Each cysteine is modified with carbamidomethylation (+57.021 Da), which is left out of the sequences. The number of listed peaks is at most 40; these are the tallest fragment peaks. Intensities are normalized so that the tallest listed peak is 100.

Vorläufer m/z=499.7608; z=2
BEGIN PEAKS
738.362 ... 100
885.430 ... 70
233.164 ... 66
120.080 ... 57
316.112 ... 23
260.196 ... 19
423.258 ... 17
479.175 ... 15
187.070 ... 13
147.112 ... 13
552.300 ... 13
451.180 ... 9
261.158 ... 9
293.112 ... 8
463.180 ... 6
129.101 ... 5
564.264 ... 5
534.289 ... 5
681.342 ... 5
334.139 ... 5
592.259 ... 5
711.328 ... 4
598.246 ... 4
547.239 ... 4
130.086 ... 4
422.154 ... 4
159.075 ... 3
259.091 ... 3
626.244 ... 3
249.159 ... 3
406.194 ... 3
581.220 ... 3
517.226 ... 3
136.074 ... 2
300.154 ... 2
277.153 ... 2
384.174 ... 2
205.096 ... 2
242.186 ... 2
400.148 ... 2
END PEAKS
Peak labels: Imm-F = 120.080, y1-H2O = 129.101, y1-NH3 = 130.086, Imm-Y = 136.074, y1 = 147.112, GE-CO internal = 159.075, GE internal = 187.070, FG internal = 205.096, a2 = 233.164, y2-H2O = 242.186, YL-CO internal = 249.159, EE internal = 259.091, y2 = 260.196, b2 = 261.158, YL internal = 277.153, EY internal = 293.112, GEE internal = 316.112, FGE internal = 334.139, EYL internal = 406.194, EEY internal = 422.154, y3 = 423.258, FGEE internal = 463.180, GEEY internal = 479.175, y4-H2O = 534.289, y4 = 552.300, y5 = 681.342, y6 = 738.362, y7 = 885.430
Proposed sequence: IFGEEYLK
Probability correct: 0.99
Other candidates: none in contention
PTMs: none; Chemical formula: C48H71N9O14; Theoretical neutral mass: 997.5120 Da; Precursor mass error: -5.0 ppm; Explained intensity: 91%; Bonds covered: 7 of 7; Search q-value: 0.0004; Neutral mass: 997.507 Da; Order not fixed by the main ion series: none

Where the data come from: Biological source: Flavobacterium johnsoniae UW101. The sample: strain: UW101; material: soluble fraction; extract: SDS-PAGE gel bands, trypsin digest. Proteins were proteolysed with trypsin. Spectra from Orbitrap Fusion Lumos.